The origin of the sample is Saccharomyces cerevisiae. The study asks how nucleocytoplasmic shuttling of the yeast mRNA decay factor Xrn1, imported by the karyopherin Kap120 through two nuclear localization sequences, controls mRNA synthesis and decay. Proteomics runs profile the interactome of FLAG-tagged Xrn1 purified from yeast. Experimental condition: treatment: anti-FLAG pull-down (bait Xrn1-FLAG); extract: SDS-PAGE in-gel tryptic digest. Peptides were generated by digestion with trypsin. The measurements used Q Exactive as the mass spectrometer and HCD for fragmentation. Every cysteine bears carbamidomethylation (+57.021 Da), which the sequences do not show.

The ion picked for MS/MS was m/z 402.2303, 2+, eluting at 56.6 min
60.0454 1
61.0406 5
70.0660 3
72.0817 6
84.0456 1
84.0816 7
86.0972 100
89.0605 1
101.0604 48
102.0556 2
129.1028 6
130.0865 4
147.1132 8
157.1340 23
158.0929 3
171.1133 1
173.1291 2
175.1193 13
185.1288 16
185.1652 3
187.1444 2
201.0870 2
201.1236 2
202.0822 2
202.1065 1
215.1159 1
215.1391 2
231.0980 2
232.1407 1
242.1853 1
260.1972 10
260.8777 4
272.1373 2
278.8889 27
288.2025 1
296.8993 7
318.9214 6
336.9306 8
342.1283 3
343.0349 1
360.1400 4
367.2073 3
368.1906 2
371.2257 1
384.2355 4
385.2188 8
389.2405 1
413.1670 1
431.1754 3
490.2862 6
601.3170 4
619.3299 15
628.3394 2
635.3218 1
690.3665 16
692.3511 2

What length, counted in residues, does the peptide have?
Residue count: 7.

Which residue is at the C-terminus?
Lysine, i.e. K.

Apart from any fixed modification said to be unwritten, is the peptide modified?
Nope.

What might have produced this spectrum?
LAETEIK (confidence 0.99)

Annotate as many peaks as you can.
m/z 147.1132: y1
m/z 260.1972: y2
m/z 389.2405: y3
m/z 490.2862: y4
m/z 619.3299: y5
m/z 690.3665: y6
m/z 185.1288: b2
m/z 129.1028: y1-H2O
m/z 130.0865: y1-NH3
m/z 242.1853: y2-H2O
m/z 371.2257: y3-H2O
m/z 601.3170: y5-H2O
m/z 157.1340: a2
m/z 201.0870: int. AE
m/z 231.0980: int. ET
m/z 342.1283: int. ETE-H2O
m/z 360.1400: int. ETE
m/z 431.1754: int. AETE
m/z 84.0456: immonium E-H2O
m/z 84.0816: immonium K-NH3
m/z 86.0972: immonium L/I
m/z 102.0556: immonium E

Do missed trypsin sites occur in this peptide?
None were missed.

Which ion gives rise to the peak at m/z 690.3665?
m/z 690.3665 corresponds to y6, i.e. the last 6 residues (AETEIK), charge 1+.

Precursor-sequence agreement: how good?
Since the calculated m/z is 402.2291, the error works out to +3.0 ppm.

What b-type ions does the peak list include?
b2.